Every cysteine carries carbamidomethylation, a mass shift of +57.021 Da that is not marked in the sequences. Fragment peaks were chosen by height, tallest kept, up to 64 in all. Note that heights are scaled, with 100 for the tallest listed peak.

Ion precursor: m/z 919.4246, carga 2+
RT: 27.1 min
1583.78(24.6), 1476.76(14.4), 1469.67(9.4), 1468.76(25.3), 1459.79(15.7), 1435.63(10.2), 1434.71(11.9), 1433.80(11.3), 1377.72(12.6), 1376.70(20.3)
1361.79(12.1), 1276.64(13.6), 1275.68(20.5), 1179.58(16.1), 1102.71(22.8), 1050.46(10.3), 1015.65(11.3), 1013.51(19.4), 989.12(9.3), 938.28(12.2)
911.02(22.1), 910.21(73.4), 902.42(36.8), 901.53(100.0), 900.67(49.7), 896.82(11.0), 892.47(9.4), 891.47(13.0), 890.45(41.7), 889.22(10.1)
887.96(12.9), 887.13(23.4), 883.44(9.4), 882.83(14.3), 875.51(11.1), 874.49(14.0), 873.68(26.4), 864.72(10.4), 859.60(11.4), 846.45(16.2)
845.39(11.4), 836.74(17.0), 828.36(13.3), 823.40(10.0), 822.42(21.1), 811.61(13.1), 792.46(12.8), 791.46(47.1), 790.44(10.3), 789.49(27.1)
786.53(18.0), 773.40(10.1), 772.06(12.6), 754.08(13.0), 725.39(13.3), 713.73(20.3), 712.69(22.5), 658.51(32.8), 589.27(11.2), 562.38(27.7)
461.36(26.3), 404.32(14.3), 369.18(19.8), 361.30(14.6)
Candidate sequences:
#1 M[+15.9949]DVSNLAMVMAPNCLR 0.35
#2 MDVSNLAMVM[+15.9949]APNCLR 0.10
Observed mass: 1836.835 Da
Peak assignments under the best match: 562.38 [y4], 910.21 [prec-H2O 2+], 1179.58 [b11], 1275.68 [y11], 1459.79 [y13-NH3], 1476.76 [y13]

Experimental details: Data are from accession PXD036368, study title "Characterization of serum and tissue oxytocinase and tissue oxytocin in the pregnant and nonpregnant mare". The sample material stems from Equus caballus. The protease used was trypsin. Which instrument? Orbitrap Fusion. Fragment tolerance: 0.5 m/z.